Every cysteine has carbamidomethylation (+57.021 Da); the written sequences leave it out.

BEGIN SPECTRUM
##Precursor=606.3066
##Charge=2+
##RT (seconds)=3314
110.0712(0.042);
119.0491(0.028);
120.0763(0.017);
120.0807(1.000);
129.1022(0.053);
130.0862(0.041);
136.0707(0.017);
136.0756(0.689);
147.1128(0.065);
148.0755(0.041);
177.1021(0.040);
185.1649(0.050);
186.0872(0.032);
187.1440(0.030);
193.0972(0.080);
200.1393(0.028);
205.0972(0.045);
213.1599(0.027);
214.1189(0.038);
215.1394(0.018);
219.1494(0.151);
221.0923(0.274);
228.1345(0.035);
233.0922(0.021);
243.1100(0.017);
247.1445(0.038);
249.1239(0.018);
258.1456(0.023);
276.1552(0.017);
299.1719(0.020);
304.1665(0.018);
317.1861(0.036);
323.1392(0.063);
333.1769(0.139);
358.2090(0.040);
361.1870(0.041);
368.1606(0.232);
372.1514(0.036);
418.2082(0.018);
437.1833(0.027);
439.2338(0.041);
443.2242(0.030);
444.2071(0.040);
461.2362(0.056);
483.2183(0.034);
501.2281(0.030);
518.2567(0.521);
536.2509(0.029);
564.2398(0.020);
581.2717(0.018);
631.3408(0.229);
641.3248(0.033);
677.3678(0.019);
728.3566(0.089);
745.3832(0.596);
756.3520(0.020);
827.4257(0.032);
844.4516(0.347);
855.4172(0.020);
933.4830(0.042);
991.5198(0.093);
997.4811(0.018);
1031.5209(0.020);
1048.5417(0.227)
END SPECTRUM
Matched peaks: 120.0807 (imm. F), 129.1022 (y1-H2O), 130.0862 (y1-NH3), 136.0756 (imm. Y), 147.1128 (y1), 177.1021 (internal GF-CO), 186.0872 (internal GQ), 193.0972 (a2), 200.1393 (internal NI-CO), 205.0972 (internal GF), 214.1189 (internal VN), 219.1494 (internal FV-CO), 221.0923 (b2), 228.1345 (internal NI), 243.1100 (internal GQG), 247.1445 (internal FV), 258.1456 (y2-H2O), 276.1552 (y2), 299.1719 (internal IGQ), 304.1665 (internal GFV), 333.1769 (y3), 361.1870 (internal FVN), 368.1606 (b3), 372.1514 (internal GQGE), 418.2082 (internal GFVN), 443.2242 (y4-H2O), 444.2071 (y4-NH3), 461.2362 (y4), 501.2281 (y5-NH3), 518.2567 (y5), 564.2398 (b5-NH3), 581.2717 (b5), 631.3408 (y6), 728.3566 (y7-NH3), 745.3832 (y7), 827.4257 (y8-NH3), 844.4516 (y8), 991.5198 (y9), 1031.5209 (y10-NH3), 1048.5417 (y10)
Candidate: YGFVNIGQGEK
Estimated probability: 99%
Modifications: none
Calculated mass: 1210.5982 Da
Matched intensity: 88%
Bonds covered: 10 of 10
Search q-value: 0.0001
Protein: Arginine--tRNA ligase (argS, A0A857DLB7)
Protein positions: 117-127
Species: Dehalobacter restrictus
Neutral mass: 1210.599 Da

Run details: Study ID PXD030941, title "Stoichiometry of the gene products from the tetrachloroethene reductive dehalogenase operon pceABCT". The sample material stems from Dehalobacter restrictus. Protease: trypsin. Instrument: Orbitrap Exploris 480 (fragmentation by HCD).